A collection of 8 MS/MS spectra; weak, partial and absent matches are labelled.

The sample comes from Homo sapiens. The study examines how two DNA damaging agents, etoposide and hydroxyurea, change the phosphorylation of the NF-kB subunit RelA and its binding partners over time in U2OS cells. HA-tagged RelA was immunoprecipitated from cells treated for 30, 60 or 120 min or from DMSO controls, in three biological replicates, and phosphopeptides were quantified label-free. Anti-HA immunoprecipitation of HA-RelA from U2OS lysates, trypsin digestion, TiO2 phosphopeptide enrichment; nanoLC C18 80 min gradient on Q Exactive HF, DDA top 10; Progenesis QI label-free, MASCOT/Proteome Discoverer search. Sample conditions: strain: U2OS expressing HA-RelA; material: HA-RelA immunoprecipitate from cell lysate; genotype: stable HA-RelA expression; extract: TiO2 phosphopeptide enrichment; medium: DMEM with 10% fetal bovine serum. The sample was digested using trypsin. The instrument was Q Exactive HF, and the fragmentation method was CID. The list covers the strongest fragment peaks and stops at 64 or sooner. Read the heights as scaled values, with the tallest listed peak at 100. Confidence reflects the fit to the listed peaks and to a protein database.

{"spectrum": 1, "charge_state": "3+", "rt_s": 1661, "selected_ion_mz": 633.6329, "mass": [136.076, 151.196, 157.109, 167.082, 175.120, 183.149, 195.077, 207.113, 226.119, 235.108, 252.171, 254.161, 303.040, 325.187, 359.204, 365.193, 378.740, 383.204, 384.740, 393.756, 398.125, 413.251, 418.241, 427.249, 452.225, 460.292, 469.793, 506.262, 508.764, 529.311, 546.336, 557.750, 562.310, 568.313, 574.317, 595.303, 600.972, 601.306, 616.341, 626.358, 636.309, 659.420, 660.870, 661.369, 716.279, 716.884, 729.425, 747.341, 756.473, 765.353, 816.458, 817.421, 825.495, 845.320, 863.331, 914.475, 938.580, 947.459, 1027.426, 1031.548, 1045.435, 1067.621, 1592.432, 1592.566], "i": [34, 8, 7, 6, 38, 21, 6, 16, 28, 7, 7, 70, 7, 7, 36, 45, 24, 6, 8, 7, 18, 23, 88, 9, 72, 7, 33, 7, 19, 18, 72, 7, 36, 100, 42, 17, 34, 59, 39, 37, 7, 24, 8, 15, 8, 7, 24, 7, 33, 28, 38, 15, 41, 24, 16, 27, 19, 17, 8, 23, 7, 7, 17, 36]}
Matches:
#1 RPES(+79.97)PSEIS(+79.97)PIKGSVR [very high, 99%]
Mass error: +3.6 ppm
Share of listed intensity explained: 53%
Protein: Wings apart-like protein homolog (WAPL, Q7Z5K2)
Fragment ions: 175.120 y1 | 418.241 y4 | 546.336 y5 | 659.420 y6 | 756.473 y7 | 378.740 y7++ | 254.161 b2 | 383.204 b3 | 863.331 b7 | 157.109 y1-H2O | 529.311 y5-NH3 | 825.495 y8-H3PO4 | 413.251 y8-H3PO4++ | 938.580 y9-H3PO4 | 469.793 y9-H3PO4++ | 1067.621 y10-H3PO4 | 626.358 y12-H3PO4++ | 365.193 b3-H2O | 452.225 b4-H3PO4 | 636.309 b6-H3PO4 | 716.279 b6-H2O | 765.353 b7-H3PO4 | 845.320 b7-H2O | 1045.435 b9-H3PO4 | 600.972 precursor-H3PO4+++ | 601.306 precursor-H3PO4+++ 13C

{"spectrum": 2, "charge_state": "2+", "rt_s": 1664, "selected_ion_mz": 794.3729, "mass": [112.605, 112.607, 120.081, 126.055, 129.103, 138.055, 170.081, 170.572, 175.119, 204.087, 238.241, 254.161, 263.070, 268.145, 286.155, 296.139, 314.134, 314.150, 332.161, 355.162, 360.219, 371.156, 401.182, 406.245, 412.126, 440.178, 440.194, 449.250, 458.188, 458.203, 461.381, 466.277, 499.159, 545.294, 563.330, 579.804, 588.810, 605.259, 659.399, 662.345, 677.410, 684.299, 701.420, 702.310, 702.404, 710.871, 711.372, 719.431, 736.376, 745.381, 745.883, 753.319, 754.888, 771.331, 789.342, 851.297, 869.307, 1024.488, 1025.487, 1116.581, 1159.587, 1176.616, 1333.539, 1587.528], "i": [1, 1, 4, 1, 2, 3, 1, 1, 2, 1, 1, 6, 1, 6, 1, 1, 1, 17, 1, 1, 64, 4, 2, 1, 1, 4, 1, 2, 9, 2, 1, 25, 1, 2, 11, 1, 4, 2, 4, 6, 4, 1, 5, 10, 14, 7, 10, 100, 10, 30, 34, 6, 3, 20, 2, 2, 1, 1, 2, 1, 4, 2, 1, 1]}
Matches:
#1 S(+79.97)PFSGPTDPRPPPR [very high, 99%]
Mass error: +4.4 ppm
Share of listed intensity explained: 65%
Protein: Transcription factor p65 (RELA, Q04206)
Fragment ions: 175.119 y1 | 466.277 y4 | 719.431 y6 | 545.294 y10++ | 1176.616 y11 | 588.810 y11++ | 662.345 y12++ | 710.871 y13++ | 412.126 b3 | 499.159 b4 | 869.307 b8 | 254.161 y2-H2O | 449.250 y4-NH3 | 702.404 y6-NH3 | 1159.587 y11-NH3 | 579.804 y11-H2O++ | 314.150 b3-H3PO4 | 401.182 b4-H3PO4 | 458.203 b5-H3PO4 | 771.331 b8-H3PO4 | 851.297 b8-H2O | 1024.488 b10-H3PO4 | 745.381 precursor-H3PO4++ | 314.134 int(PTD) | 332.161 int(PFS) | 371.156 int(GPTD) | 120.081 imm(F) | 711.372 y13++ 13C | 745.883 precursor-H3PO4++ 13C | 1025.487 b10-H3PO4 13C

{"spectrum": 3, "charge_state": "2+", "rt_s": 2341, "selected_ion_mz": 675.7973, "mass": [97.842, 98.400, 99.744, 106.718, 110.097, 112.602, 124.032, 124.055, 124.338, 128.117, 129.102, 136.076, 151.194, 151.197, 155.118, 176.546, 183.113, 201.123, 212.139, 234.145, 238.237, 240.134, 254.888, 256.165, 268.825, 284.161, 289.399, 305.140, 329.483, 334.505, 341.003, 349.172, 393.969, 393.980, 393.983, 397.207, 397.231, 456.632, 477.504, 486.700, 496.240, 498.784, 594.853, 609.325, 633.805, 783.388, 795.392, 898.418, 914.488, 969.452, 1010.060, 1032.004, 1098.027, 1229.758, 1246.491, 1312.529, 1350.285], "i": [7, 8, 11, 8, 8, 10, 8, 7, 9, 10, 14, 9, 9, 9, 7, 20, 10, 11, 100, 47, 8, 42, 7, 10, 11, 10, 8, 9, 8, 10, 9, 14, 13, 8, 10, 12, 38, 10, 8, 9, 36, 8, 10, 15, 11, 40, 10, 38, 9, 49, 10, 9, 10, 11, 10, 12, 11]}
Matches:
#1 TS(+79.97)LADSSIFDSK [moderate, 65%]
#2 T(+79.97)SLADSSIFDSK [very low, 30%]
The doubt is over which residue is modified.
Protein: Protein ECT2 (ECT2, Q9H8V3)
Fragment ions (first sequence): 234.145 y2 | 349.172 y3 | 496.240 y4 | 609.325 y5 | 783.388 y7 | 898.418 y8 | 969.452 y9 | 129.102 y1-H2O | 284.161 b3-H3PO4

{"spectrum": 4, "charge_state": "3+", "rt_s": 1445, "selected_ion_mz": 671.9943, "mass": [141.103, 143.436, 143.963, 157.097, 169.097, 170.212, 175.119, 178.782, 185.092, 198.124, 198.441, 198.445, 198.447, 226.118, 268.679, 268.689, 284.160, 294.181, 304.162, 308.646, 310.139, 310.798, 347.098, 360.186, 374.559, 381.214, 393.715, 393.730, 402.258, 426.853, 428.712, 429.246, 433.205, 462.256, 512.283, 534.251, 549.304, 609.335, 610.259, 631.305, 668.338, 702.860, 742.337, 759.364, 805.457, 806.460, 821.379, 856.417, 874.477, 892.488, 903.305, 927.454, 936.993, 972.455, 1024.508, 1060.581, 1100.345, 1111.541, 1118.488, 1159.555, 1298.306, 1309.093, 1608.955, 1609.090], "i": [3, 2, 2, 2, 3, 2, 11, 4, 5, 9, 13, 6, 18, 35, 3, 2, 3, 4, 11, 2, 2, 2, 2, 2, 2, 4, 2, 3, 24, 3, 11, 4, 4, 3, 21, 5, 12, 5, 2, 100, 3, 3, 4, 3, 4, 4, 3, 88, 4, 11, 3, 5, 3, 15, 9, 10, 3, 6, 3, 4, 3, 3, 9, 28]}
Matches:
#1 AKTQT(+79.97)PPVSPAPQPTEER [very high, 98%]
Mass error: +2.1 ppm
Share of listed intensity explained: 71%
Protein: Src substrate cortactin (CTTN, Q14247)
Fragment ions: 175.119 y1 | 304.162 y2 | 433.205 y3 | 534.251 y4 | 631.305 y5 | 759.364 y6 | 856.417 y7 | 428.712 y7++ | 927.454 y8 | 1024.508 y9 | 1111.541 y10 | 702.860 y13++ | 429.246 b4 | 610.259 b5 | 742.337 y6-NH3 | 284.160 b3-NH3 | 512.283 b5-H3PO4 | 609.335 b6-H3PO4 | 805.457 b8-H3PO4 | 892.488 b9-H3PO4 | 972.455 b9-H2O | 1060.581 b11-H3PO4 | 141.103 int(PA-CO) | 157.097 int(SP-CO) | 169.097 int(PA) | 185.092 int(SP) | 198.124 int(PQ-CO) | 226.118 int(PQ) | 294.181 int(PPV) | 381.214 int(PPVS) | 549.304 int(PPVSPA) | 806.460 b8-H3PO4 13C

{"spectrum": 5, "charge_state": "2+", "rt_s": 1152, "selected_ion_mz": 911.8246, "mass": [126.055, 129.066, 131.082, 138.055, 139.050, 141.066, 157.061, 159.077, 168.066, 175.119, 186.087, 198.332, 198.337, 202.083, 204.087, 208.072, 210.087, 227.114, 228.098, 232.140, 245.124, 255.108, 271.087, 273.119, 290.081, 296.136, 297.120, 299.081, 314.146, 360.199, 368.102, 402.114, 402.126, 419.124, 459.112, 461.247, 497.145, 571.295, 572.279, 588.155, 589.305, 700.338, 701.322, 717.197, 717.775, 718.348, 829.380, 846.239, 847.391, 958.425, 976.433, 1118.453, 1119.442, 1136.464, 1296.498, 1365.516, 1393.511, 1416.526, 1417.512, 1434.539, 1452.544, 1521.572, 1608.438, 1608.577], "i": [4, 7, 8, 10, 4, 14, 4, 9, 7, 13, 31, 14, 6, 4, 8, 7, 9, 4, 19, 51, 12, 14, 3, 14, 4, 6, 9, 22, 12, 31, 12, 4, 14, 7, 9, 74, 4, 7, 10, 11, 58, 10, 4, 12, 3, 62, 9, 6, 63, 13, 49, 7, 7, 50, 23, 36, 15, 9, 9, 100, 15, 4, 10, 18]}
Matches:
#1 GGASSS(+79.97)C(+57.02)C(+57.02)EEEQTQGR [high, 90%]
#2 GGASS(+79.97)SC(+57.02)C(+57.02)EEEQTQGR [very low, 10%]
The doubt is over which residue is modified.
Mass error: +2.8 ppm
Share of listed intensity explained: 65%
Protein: 18S rRNA aminocarboxypropyltransferase (TSR3, Q9UJK0)
Fragment ions (first sequence): 175.119 y1 | 232.140 y2 | 360.199 y3 | 461.247 y4 | 589.305 y5 | 718.348 y6 | 847.391 y7 | 976.433 y8 | 1136.464 y9 | 1296.498 y10 | 186.087 b3 | 273.119 b4 | 571.295 y5-H2O | 572.279 y5-NH3 | 700.338 y6-H2O | 701.322 y6-NH3 | 829.380 y7-H2O | 958.425 y8-H2O | 1118.453 y9-H2O | 1119.442 y9-NH3 | 1365.516 y11-H3PO4 | 1452.544 y12-H3PO4 | 255.108 b4-H2O | 245.124 a4 | 129.066 int(GA) | 131.082 int(AS-CO) | 141.066 int(AS-H2O) | 159.077 int(AS) | 290.081 int(C(+57.02)E) | 419.124 int(C(+57.02)EE)

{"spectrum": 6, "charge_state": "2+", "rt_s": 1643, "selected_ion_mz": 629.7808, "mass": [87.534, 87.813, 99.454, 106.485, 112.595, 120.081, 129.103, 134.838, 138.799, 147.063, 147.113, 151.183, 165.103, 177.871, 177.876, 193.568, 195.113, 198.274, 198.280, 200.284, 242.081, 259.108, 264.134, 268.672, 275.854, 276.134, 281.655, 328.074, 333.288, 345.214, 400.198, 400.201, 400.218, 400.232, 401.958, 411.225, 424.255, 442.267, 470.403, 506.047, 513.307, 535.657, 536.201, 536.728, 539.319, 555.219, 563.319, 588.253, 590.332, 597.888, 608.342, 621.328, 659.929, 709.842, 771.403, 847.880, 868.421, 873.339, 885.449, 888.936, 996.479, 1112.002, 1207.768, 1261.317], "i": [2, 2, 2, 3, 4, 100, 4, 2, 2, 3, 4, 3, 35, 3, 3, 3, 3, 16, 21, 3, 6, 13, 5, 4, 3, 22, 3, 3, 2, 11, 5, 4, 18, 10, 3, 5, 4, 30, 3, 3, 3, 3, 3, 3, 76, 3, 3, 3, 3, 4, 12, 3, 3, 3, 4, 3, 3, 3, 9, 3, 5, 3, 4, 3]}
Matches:
#1 FQNYS(+79.97)PPPTK [very high, 99%]
Mass error: +3.1 ppm
Share of listed intensity explained: 54%
Protein: E3 ubiquitin-protein ligase SH3RF2 (SH3RF2, Q8TEC5)
Fragment ions: 147.113 y1 | 345.214 y3 | 442.267 y4 | 539.319 y5 | 276.134 b2 | 129.103 y1-H2O | 424.255 y4-H2O | 608.342 y6-H3PO4 | 771.403 y7-H3PO4 | 885.449 y8-H3PO4 | 259.108 b2-NH3 | 195.113 int(PP) | 120.081 imm(F)

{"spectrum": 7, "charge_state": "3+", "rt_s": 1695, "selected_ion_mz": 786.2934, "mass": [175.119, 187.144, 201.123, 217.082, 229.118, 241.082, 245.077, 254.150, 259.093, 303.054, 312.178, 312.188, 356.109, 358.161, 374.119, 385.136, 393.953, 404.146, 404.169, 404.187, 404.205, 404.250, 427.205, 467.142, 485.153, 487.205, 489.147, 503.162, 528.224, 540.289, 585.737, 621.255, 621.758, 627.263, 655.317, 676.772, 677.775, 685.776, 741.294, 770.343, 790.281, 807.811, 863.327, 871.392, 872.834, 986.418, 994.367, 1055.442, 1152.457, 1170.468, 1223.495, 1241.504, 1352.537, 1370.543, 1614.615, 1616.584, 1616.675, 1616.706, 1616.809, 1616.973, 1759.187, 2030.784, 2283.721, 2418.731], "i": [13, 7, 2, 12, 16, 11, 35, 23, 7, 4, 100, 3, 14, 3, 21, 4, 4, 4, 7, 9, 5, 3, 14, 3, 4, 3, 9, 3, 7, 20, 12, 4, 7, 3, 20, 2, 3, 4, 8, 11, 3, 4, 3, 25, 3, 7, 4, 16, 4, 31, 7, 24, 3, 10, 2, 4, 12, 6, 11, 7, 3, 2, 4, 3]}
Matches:
#1 GTLDEEDEEADS(+79.97)DTDDIDHR [very high, 99%]
Mass error: +3.6 ppm
Share of listed intensity explained: 77%
Protein: GPN-loop GTPase 1 (GPN1, Q9HCN4)
Fragment ions: 175.119 y1 | 312.178 y2 | 427.205 y3 | 540.289 y4 | 655.317 y5 | 770.343 y6 | 871.392 y7 | 986.418 y8 | 1055.442 y9-H3PO4 | 528.224 y9-H3PO4++ | 1170.468 y10-H3PO4 | 585.737 y10-H3PO4++ | 1241.504 y11-H3PO4 | 621.255 y11-H3PO4++ | 1370.543 y12-H3PO4 | 685.776 y12-H3PO4++ | 790.281 y13-H2O++ | 1614.615 y14-H3PO4 | 807.811 y14-H3PO4++ | 994.367 y17-H3PO4++ | 254.150 b3-H2O | 627.263 b6-H2O | 201.123 int(LD-CO) | 217.082 int(DT) | 229.118 int(LD) | 241.082 int(EE-H2O) | 245.077 int(DE) | 259.093 int(EE) | 356.109 int(DEE-H2O) | 358.161 int(LDE) | 374.119 int(DEE) | 487.205 int(LDEE) | 489.147 int(DEED) | 503.162 int(EEDE)

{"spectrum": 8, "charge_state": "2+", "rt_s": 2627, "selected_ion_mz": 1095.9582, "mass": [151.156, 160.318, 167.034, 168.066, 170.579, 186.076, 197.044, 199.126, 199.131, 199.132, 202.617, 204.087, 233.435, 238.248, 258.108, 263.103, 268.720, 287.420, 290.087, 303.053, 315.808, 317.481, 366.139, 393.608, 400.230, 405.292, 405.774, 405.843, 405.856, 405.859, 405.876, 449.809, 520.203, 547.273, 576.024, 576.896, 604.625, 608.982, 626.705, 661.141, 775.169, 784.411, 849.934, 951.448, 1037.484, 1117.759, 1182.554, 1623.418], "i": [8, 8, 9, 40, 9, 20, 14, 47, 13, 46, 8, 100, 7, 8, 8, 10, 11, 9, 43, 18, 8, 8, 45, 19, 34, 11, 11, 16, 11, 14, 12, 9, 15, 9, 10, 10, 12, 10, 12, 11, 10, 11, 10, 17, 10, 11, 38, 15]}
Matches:
#1 DFQEYVEPGEDFPAS(+79.97)PQR [high, 90%]
Mass error: +3.4 ppm
Share of listed intensity explained: 13%
Protein: Cytoplasmic dynein 1 light intermediate chain 1 (DYNC1LI1, Q9Y6G9)
Fragment ions: 400.230 y3 | 263.103 b2 | 520.203 b4 | 784.411 y7-H3PO4 | 1182.554 y11-H3PO4